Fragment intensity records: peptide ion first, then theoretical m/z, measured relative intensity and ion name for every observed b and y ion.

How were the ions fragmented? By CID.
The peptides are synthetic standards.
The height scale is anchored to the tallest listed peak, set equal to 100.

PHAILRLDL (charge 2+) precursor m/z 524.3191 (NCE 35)
235.119 73 b2
306.156 9 b3
344.716 4 b6++
401.258 11 b7++
419.240 18 b4
458.772 53 b8++
475.793 87 y8++
516.314 42 y4
532.324 2 b5
629.398 20 y5
688.425 4 b6
742.482 33 y6
813.519 100 y7
916.536 4 b8
950.578 2 y8

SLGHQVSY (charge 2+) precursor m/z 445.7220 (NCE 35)
182.081 85 y1
201.123 10 b2
269.113 77 y2
311.669 2 b6++
355.185 13 b7++
368.182 3 y3
395.204 2 b4
402.206 2 y7++
496.240 1 y4
523.262 5 b5
622.331 94 b6
690.321 36 y6
709.363 100 b7

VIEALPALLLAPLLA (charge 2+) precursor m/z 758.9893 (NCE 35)
342.202 4 b3
413.239 38 b4
484.313 23 y5
526.324 29 b5
597.397 17 y6
623.376 12 b6
694.413 15 b7
710.481 100 y7
807.497 75 b8
823.565 2 y8
920.582 31 b9
991.655 44 y10
1033.666 25 b10
1104.703 48 b11
1314.839 17 b13

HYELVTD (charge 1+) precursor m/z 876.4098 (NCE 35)
301.130 12 b2
430.172 11 b3
543.256 34 b4
576.288 2 y5
642.325 100 b5
739.351 3 y6
743.372 32 b6

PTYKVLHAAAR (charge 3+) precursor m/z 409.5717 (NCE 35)
175.119 3 y1
199.108 11 b2
246.156 2 y2
263.148 15 y5++
317.193 17 y3
319.690 5 y6++
351.713 3 b6++
362.171 2 b3
369.224 9 y7++
388.230 54 y4
420.242 14 b7++
433.272 23 y8++
455.761 11 b8++
490.266 4 b4
491.279 3 b9++
514.804 66 y9++
525.289 17 y5
526.798 6 b10++
565.327 100 y10++
589.334 1 b5
638.373 13 y6
702.419 3 b6
737.442 13 y7
865.537 1 y8

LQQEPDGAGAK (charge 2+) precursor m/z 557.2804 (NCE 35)
242.150 36 b2
259.632 1 y6++
275.171 3 y3
308.158 3 y7++
346.208 1 y4
370.208 11 b3
403.230 7 y5
436.709 9 y9++
499.251 25 b4
500.738 15 y10++
518.257 3 y6
615.310 56 y7
711.331 3 b6
744.352 30 y8
839.389 3 b8
872.411 100 y9
967.448 3 b10